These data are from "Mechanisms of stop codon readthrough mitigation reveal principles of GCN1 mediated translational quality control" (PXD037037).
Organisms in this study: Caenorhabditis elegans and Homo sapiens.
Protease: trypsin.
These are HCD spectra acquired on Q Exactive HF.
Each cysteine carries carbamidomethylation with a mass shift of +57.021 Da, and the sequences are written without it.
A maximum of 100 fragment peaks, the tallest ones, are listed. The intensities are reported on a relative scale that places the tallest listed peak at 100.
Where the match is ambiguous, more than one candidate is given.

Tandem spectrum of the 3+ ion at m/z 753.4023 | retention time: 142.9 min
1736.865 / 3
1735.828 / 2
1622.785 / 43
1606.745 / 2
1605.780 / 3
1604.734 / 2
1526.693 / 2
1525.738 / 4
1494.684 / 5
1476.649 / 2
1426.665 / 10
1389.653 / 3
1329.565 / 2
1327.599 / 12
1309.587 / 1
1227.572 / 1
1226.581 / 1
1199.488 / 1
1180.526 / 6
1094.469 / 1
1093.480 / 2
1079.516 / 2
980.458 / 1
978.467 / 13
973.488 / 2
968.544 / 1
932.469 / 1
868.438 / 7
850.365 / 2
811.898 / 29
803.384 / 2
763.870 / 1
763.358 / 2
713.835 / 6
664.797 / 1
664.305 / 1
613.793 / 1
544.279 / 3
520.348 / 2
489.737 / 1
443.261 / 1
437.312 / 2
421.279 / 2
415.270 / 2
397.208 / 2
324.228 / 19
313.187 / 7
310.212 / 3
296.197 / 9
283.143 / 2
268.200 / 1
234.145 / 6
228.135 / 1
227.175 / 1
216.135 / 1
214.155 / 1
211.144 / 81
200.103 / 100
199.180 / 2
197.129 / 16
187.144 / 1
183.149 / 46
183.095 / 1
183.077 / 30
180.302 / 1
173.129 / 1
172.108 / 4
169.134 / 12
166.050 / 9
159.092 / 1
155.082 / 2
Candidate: AQIPIIPVVFSDYRDFYSK (prob. 99%)
PTMs: none
Share of listed intensity explained: 87%
Cleavages seen: 12 of 18
Source protein: Putative 1-acyl-sn-glycerol-3-phosphate acyltransferase acl-2 (acl-2, Q22267)
Measured neutral mass: 2257.185 Da
Ion assignments: 169.134 -> internal PV-CO, 172.108 -> a2, 183.077 -> b2-NH3, 183.149 -> internal IP-CO, 197.129 -> internal PV, 199.180 -> internal II-CO, 200.103 -> b2, 211.144 -> internal IP, 216.135 -> y2-H2O, 227.175 -> internal II, 234.145 -> y2, 296.197 -> internal PVV, 310.212 -> internal IPV, 313.187 -> b3, 324.228 -> internal IPI, 397.208 -> y3, 421.279 -> internal PIIP, 437.312 -> internal IPII, 489.737 -> y7^2+, 520.348 -> internal PIIPV, 544.279 -> y4, 664.305 -> y10^2+, 713.835 -> y11^2+, 803.384 -> y13-NH3^2+, 811.898 -> y13^2+, 868.438 -> y14^2+, 978.467 -> y7, 1180.526 -> y9, 1309.587 -> y10-H2O, 1327.599 -> y10, 1426.665 -> y11, 1525.738 -> y12, 1622.785 -> y13